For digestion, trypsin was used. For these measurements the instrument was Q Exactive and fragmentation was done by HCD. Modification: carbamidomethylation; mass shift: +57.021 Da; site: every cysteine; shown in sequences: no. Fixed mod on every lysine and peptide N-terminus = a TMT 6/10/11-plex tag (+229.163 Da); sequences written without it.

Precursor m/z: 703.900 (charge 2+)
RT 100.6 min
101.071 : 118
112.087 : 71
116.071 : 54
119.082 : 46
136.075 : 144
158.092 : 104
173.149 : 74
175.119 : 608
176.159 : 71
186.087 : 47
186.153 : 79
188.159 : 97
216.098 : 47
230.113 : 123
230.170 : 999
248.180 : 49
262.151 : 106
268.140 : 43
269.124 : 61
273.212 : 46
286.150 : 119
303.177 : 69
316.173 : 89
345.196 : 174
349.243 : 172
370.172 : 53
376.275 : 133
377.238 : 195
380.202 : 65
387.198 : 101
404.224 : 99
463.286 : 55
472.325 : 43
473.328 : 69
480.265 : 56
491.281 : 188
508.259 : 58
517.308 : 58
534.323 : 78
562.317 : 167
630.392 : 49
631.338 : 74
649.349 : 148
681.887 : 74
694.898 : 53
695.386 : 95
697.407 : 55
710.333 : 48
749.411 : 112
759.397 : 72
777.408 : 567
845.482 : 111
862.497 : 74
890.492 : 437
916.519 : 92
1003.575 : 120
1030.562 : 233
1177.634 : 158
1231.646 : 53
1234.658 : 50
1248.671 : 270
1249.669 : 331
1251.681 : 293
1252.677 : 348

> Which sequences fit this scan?
1. FNASQLITQR (secure, 99%)

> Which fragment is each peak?
mz,ion
101.071,immonium Q
112.087,immonium R-NH3
158.092,y1-NH3+
175.119,y1+
186.087,NA internal
216.098,SQ internal
230.113,TQ internal
230.170,intact tag
286.150,y2-NH3+
303.177,y2+
349.243,a1+
377.238,b1+
387.198,y3-NH3+
404.224,y3+
463.286,a2+
491.281,b2+
517.308,y4+
534.323,a3+
562.317,b3+
630.392,y5+
631.338,b4-H2O+
649.349,b4+
694.898,prec-H2O++
695.386,prec-NH3++
749.411,a5+
759.397,b5-H2O+
777.408,b5+
845.482,y7+
862.497,a6+
890.492,b6+
916.519,y8+
1003.575,b7+
1030.562,y9+